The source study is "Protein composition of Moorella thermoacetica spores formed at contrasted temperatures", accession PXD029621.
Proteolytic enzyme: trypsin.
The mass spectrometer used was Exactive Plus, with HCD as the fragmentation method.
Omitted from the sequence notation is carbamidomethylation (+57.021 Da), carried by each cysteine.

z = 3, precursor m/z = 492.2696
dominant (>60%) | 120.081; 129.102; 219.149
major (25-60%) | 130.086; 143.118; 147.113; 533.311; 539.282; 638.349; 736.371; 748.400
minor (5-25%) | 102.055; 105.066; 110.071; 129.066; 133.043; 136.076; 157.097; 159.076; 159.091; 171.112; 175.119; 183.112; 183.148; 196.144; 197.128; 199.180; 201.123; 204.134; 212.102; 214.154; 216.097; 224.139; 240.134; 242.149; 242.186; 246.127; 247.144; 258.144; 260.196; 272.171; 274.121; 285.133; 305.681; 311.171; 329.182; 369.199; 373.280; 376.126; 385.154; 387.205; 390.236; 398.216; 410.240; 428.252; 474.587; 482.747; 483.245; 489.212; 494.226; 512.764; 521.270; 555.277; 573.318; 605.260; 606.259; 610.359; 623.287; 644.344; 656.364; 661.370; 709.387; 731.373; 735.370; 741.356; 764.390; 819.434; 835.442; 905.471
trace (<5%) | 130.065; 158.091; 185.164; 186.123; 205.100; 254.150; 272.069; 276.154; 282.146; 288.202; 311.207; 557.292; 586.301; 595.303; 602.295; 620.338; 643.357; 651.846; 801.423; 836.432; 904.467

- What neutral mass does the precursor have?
  M = (m/z − 1.00728) × 3 = 1473.787 Da.

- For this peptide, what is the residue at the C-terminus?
  Lysine (K)

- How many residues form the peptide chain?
  Number of residues: 13.

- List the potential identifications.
  EGLKEVASQCLLK
P(correct): 99%

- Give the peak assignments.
  102.055 [a1]; 129.102 [y1-H2O]; 130.086 [y1-NH3]; 133.043 [imm(C(cam))]; 147.113 [y1]; 159.076 [a2]; 240.134 [int. VAS-H2O]; 242.186 [y2-H2O]; 258.144 [int. VAS]; 260.196 [y2]; 282.146 [b3-H2O]; 373.280 [y3]; 376.126 [int. SQC]; 387.205 [int. CLL]; 410.240 [b4-H2O]; 428.252 [b4]; 489.212 [int. SQCL]; 533.311 [y4]; 539.282 [b5-H2O]; 557.292 [b5]; 638.349 [b6-H2O]; 644.344 [y5-NH3]; 656.364 [b6]; 661.370 [y5]; 709.387 [b7-H2O]; 731.373 [y6-NH3]; 748.400 [y6]; 801.423 [y7-H2O]; 819.434 [y7]

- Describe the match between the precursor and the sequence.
  Theoretical m/z = 492.2693, thus error = +0.6 ppm.

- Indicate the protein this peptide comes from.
  Probable glycine dehydrogenase (decarboxylating) subunit 1 (gcvPA, Q2RH48), residues 344 to 356.

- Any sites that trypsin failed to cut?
  Yes, 1: after K4.